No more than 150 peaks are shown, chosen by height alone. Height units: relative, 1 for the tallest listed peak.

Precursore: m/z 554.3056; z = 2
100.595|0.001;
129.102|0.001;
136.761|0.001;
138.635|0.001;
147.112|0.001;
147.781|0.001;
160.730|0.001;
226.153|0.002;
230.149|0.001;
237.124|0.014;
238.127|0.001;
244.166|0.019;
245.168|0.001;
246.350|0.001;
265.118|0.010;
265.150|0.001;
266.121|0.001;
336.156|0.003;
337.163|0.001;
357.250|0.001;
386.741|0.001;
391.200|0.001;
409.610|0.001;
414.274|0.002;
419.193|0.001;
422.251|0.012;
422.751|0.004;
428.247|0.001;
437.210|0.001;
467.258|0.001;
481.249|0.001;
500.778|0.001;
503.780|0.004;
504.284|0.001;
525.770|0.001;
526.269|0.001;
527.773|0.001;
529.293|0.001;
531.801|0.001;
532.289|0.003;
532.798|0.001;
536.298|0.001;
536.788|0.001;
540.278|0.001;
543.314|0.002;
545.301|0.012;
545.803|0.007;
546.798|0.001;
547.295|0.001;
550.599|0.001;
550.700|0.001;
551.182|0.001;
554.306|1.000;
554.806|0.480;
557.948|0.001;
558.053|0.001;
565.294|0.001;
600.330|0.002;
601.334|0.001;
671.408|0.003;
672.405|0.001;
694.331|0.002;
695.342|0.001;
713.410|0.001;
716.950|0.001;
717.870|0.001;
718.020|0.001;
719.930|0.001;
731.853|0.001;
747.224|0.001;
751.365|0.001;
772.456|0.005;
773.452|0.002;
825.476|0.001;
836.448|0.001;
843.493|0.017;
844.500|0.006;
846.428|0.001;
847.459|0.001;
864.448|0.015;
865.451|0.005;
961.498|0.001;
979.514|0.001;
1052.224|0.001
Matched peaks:
147.112: y1 +K
244.166: y2 +P
357.250: y3 +I
414.274: y4 +G
543.314: y5 +E
671.408: y6 +K
772.456: y7 +T
843.493: y8 +A
422.251: y8^2
503.780: y9^2 +Y
265.118: b2 +TY
336.156: b3 +A
437.210: b4 +T
565.294: b5 +K
694.331: b6 +E
751.365: b7 +G
864.448: b8 +I
961.498: b9 +P
481.249: b9^2
129.102: y1-H2O
226.153: y2-H2O
825.476: y8-H2O
419.193: b4-H2O
846.428: b8-H2O
237.124: a2
836.448: a8
545.301: p-H2O^2
554.306: p^2
230.149: int. TK
428.247: int. KEGI
238.127: a2 iso1
245.168: y2 iso1
266.121: b2 iso1
337.163: b3 iso1
422.751: y8^2 iso1
504.284: y9^2 iso1
545.803: p-H2O^2 iso1
554.806: p^2 iso1
672.405: y6 iso1
844.500: y8 iso1
865.451: b8 iso1
ID: TYATKEGIPK [almost certain, 99%]
Mods: none
Molecular formula: C50H82N12O16
Calculated mass: 1106.5972 Da
Mass error: -0.5 ppm
Share of listed intensity explained: 98%
Backbone bonds with an ion: 9 of 9

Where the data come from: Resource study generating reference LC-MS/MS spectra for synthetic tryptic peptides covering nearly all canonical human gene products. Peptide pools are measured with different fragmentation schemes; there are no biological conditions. Conditions of this sample: run type: standard. Ions fragmented via HCD. The sample consists of synthetic peptides.